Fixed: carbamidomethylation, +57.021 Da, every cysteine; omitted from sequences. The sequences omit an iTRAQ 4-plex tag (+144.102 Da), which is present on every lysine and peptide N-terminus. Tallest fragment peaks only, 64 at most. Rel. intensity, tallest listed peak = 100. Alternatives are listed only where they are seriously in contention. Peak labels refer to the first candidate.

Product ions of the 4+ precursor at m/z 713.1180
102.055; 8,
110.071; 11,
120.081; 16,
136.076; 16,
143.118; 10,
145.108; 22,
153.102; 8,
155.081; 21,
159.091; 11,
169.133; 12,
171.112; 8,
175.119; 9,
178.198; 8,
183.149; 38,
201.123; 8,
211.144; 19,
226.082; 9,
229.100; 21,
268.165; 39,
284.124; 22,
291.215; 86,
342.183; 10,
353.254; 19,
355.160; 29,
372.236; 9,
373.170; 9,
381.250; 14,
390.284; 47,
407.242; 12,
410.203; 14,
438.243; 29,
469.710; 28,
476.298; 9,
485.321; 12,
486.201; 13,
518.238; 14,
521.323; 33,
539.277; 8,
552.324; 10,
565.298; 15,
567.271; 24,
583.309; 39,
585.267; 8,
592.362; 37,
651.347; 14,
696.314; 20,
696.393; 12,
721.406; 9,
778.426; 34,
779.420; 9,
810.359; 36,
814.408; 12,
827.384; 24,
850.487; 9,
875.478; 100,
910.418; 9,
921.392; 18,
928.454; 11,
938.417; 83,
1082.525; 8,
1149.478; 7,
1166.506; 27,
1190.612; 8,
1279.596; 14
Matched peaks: 291.215 (y1 +K); 390.284 (y2 +V); 521.323 (y3 +M); 592.362 (y4 +A); 721.406 (y5 +E); 778.426 (y6 +G); 875.478 (y7 +P); 438.243 (y7++); 1190.612 (y10 +SDI); 407.242 (b2 +VY); 567.271 (b3 +C); 696.314 (b4 +E); 810.359 (b5 +N); 938.417 (b6 +Q); 1166.506 (b8 +PM); 1279.596 (b9 +L); 921.392 (b6-NH3); 1149.478 (b8-NH3); 539.277 (a3); 910.418 (a6); 143.118 (IG-CO internal); 155.081 (PG internal); 171.112 (IG internal); 183.149 (LP-CO internal); 201.123 (LS internal); 211.144 (LP internal); 229.100 (PM internal); 268.165 (PIG internal); 284.124 (PGE internal); 342.183 (PML internal); 355.160 (PGEA internal); 373.170 (GLSD internal); 381.250 (LPIG internal); 486.201 (PGEAM internal); 552.324 (PMLPI internal); 583.309 (PIGLSD internal); 585.267 (PGEAMV internal); 102.055 (imm. E); 136.076 (imm. Y); 145.108 (cleaved tag)
Candidate: VYCENQPMLPIGLSDIPGEAMVK - confident
Calculated monoisotopic mass: 2848.4417 Da; Precursor mass error: +0.4 ppm; Intensity explained: 77%; Backbone bonds with an ion: 15 of 22; Order not shown by the fragments: V1-Y2, P7-M8, P10-L13, S14-I16

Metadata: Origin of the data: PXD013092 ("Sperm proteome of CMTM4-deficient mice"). The sample material stems from Mus musculus. Sample details: material: sperm; itraq mix: Cmtm4 knockout and wild type. Proteins were cut into peptides with trypsin. The instrument used was Q Exactive.